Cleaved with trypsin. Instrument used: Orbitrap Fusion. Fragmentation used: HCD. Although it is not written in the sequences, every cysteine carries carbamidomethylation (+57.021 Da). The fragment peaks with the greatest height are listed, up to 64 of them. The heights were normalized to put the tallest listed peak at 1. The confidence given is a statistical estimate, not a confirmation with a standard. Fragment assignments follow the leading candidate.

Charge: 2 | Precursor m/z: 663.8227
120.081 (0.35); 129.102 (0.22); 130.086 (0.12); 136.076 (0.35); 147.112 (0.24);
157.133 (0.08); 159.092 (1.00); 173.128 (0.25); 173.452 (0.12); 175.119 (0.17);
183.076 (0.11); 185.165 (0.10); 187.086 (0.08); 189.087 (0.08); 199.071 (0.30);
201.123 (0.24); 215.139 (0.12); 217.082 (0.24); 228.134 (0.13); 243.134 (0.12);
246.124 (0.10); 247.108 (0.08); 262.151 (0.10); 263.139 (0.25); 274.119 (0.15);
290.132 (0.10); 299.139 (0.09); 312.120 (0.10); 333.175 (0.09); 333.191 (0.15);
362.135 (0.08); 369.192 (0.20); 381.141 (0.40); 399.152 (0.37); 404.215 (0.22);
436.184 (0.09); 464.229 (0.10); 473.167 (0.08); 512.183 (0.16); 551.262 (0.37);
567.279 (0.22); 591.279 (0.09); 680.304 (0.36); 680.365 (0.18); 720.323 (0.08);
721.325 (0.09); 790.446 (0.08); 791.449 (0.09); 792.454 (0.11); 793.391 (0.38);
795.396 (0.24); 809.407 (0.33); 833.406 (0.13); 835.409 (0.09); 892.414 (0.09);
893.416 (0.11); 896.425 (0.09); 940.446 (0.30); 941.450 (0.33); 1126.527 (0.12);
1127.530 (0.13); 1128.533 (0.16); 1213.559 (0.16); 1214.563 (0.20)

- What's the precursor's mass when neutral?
  1325.631 Da, which is the difference m/z − 1.00728 multiplied by 2.

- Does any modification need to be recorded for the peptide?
  Negative.

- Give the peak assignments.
  y1 +K = 147.112, y3 +GE = 333.175, y4 +A = 404.215, y5 +Y = 567.279, y6 +I = 680.365, y7 +E = 809.407, y8 +M = 940.446, y9 +W = 1126.527, y10 +S = 1213.559, b2 +IS = 201.123, y1-H2O = 129.102, y1-NH3 = 130.086, b3-H2O = 369.192, a2 = 173.128, immonium Y = 136.076, immonium W = 159.092, y8+i = 941.450, y9+i = 1127.530, y9+2i = 1128.533, y10+i = 1214.563

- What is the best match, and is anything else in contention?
  ISWMEIYAGEK (firm)